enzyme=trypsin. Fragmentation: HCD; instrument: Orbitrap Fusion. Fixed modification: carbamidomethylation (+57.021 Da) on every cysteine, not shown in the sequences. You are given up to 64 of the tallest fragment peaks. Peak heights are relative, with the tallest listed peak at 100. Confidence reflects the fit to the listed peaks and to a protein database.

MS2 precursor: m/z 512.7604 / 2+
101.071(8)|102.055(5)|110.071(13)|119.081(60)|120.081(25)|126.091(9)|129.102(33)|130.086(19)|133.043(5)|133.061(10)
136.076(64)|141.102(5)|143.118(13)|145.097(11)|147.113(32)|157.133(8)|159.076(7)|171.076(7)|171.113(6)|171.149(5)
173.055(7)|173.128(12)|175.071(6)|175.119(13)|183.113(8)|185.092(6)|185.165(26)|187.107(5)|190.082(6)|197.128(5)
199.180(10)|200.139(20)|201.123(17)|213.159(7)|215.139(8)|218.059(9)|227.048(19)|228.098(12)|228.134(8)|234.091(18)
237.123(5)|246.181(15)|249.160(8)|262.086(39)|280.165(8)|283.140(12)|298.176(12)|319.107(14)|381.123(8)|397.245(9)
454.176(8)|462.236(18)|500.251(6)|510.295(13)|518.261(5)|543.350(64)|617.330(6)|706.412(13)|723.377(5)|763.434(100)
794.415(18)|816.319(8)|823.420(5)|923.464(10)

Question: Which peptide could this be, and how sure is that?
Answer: TCGLGFELK
Probability: 95%
Other candidates: -

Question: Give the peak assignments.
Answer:
m/z 147.113: y1 +K
m/z 706.412: y6
m/z 763.434: y7 +G
m/z 923.464: y8 +C
m/z 462.236: y8 2+
m/z 262.086: b2 +TC
m/z 319.107: b3 +G
m/z 129.102: y1-H2O
m/z 130.086: y1-NH3
m/z 234.091: a2
m/z 228.134: GLG internal
m/z 102.055: immonium E
m/z 120.081: immonium F
m/z 133.043: immonium C(cam)

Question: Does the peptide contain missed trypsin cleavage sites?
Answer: The peptide contains none.